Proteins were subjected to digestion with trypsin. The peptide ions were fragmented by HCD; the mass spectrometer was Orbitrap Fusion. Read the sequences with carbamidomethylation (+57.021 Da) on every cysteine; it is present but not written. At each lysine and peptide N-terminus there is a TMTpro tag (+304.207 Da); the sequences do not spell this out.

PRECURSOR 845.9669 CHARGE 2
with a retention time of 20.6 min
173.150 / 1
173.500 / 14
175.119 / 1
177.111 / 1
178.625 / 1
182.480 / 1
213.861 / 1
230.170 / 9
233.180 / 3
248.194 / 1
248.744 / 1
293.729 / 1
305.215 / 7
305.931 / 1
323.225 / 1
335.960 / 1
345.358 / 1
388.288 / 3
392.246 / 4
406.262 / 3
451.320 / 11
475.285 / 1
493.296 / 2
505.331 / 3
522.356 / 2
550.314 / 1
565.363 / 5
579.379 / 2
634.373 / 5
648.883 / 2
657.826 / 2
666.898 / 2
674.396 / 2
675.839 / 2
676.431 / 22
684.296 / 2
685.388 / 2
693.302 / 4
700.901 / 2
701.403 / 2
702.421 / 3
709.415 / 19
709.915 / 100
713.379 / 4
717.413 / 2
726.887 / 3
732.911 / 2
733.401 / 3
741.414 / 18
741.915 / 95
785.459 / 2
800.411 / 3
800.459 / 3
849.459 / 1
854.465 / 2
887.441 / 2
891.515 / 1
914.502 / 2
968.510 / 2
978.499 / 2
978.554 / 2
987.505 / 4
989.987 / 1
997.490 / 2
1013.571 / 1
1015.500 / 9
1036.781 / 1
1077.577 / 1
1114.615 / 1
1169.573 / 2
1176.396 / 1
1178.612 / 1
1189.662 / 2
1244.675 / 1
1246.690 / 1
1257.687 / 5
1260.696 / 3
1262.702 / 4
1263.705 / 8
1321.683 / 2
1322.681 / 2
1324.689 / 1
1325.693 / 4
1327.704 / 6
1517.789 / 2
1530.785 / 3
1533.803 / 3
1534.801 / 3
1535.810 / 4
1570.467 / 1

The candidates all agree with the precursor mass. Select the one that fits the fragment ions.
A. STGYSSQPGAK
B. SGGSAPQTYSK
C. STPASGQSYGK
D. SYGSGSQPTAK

STGYSSQPGAK, candidate A.

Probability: 0.99
Fragment assignments: 305.215 cleaved tag; 392.246 b1+; 451.320 y1+; 475.285 b2-H2O+; 493.296 b2+; 505.331 y2-NH3+; 522.356 y2+; 550.314 b3+; 579.379 y3+; 676.431 y4+; 685.388 a4+; 713.379 b4+; 800.411 b5+; 887.441 b6+; 891.515 y6+; 978.554 y7+; 987.505 a7+; 997.490 b7-H2O+; 1015.500 b7+; 1169.573 b9+